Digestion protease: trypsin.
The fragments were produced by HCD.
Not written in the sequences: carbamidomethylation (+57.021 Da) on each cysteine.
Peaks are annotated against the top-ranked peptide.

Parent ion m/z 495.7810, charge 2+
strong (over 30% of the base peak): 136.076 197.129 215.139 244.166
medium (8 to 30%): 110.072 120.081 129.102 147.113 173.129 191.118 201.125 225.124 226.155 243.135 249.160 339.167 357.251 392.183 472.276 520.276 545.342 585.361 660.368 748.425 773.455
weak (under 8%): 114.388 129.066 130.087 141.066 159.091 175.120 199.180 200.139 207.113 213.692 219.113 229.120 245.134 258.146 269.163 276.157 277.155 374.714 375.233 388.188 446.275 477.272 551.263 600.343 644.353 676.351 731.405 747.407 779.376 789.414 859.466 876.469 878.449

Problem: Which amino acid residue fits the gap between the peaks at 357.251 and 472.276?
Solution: The gap amounts to 115.025; the matching residue is aspartate (D) at residue mass 115.027.

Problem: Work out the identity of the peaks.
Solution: 136.076 immonium Y, 244.166 y2, 215.139 a2, 392.183 int(YID), 472.276 y4, 585.361 y5, 249.160 int(LY-CO), 748.425 y6, 147.113 y1, 129.102 y1-H2O, 226.155 y2-H2O, 357.251 y3, 243.135 b2, 201.125 int(ID-CO), 225.124 b2-H2O, 130.087 y1-NH3, 374.714 y6++, 229.120 int(ID), 388.188 b3-H2O, 277.155 int(LY), 731.405 y6-NH3

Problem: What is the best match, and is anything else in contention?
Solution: ELYIDIPK - high
Probable co-eluting peptide: AFLDVGITR (2+), giving 175.120 y1, 219.113 b2, 446.275 y4, 545.342 y5, 660.368 y6, 773.455 y7